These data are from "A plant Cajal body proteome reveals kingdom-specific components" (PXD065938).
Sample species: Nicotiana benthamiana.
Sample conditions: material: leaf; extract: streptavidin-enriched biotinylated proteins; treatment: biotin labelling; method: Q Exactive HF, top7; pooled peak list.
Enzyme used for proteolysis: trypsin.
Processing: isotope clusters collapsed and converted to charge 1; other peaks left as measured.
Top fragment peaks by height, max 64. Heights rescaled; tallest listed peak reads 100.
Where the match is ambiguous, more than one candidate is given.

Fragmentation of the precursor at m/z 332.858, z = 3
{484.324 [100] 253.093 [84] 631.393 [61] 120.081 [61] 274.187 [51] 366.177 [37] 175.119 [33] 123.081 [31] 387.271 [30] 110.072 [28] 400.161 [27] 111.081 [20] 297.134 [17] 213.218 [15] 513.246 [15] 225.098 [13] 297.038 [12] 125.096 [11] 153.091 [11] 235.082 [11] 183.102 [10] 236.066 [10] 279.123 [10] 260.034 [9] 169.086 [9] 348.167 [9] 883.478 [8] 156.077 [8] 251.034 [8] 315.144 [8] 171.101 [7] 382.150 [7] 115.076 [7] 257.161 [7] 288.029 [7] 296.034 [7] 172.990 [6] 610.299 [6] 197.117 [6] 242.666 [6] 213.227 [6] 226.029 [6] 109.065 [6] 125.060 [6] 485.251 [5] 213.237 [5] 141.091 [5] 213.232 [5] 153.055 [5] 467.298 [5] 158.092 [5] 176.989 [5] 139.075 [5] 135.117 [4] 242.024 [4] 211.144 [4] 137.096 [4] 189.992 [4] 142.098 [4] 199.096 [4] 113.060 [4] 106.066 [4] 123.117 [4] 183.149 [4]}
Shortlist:
1) LDHFPLVR - confident
Modified residues: none; Formula: C47H73N13O11; Calculated mass: 995.5553 Da; Share of listed intensity explained: 64%; Backbone bonds with an ion: 6 of 7; Residues whose order the peaks leave open: D2-H3
Matched peaks: 484.324 is y4 | 253.093 is internal DH | 631.393 is y5 | 120.081 is immonium F | 274.187 is y2 | 366.177 is b3 | 175.119 is y1 | 387.271 is y3 | 110.072 is immonium H | 400.161 is internal DHF | 513.246 is b4 | 225.098 is internal DH-CO | 348.167 is b3-H2O | 883.478 is y7 | 257.161 is y2-NH3 | 610.299 is b5 | 242.666 is y4^2+ | 485.251 is a4 | 467.298 is y4-NH3 | 158.092 is y1-NH3 | 211.144 is internal PL | 183.149 is internal PL-CO